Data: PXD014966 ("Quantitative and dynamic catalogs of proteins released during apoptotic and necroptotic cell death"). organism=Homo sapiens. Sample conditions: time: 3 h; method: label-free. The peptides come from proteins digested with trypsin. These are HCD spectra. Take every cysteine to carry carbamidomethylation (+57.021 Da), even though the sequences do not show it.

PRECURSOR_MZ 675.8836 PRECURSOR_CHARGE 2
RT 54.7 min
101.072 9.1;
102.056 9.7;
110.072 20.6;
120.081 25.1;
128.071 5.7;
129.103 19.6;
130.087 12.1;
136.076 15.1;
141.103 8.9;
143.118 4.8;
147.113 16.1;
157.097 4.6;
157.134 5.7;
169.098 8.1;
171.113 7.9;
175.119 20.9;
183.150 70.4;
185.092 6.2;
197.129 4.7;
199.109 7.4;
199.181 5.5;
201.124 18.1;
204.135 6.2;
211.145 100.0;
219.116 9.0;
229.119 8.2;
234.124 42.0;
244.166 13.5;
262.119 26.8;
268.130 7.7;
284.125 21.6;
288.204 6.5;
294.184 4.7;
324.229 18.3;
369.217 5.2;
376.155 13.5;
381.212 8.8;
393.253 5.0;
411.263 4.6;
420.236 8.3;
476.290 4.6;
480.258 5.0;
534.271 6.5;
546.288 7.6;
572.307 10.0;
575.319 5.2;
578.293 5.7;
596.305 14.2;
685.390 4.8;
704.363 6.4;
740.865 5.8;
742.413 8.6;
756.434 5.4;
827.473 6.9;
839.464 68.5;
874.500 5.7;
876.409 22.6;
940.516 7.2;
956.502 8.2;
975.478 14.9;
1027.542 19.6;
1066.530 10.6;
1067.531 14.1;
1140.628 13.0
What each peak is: 147.113 [y_1 +K]; 244.166 [y_2 +P]; 546.288 [y_5 +SSQ]; 742.413 [y_7 +PV]; 839.464 [y_8 +P]; 420.236 [y_8++]; 940.516 [y_9 +T]; 1027.542 [y_10 +S]; 1140.628 [y_11 +I]; 211.145 [b_2 +PL]; 324.229 [b_3 +I]; 411.263 [b_4 +S]; 129.103 [y_1-H2O]; 130.087 [y_1-NH3]; 393.253 [b_4-H2O]; 874.500 [b_9-H2O]; 183.150 [a_2]; 171.113 [int. TP-CO]; 197.129 [int. PV]; 199.109 [int. TP]; 201.124 [int. IS]; 294.184 [int. PPV]; 381.212 [int. PPVS]; 596.305 [int. PPVSSQ]; 101.072 [immonium Q]
ID: PLISTPPVSSQPK
Certainty: 0.99
Chemical formula: C61H103N15O19
Monoisotopic mass: 1349.7555 Da
Error: -2.1 ppm
Explained intensity: 53%
Bonds covered: 8 of 12
Source protein: WW domain-containing adapter protein with coiled-coil (WAC, Q9BTA9)
Species: Homo sapiens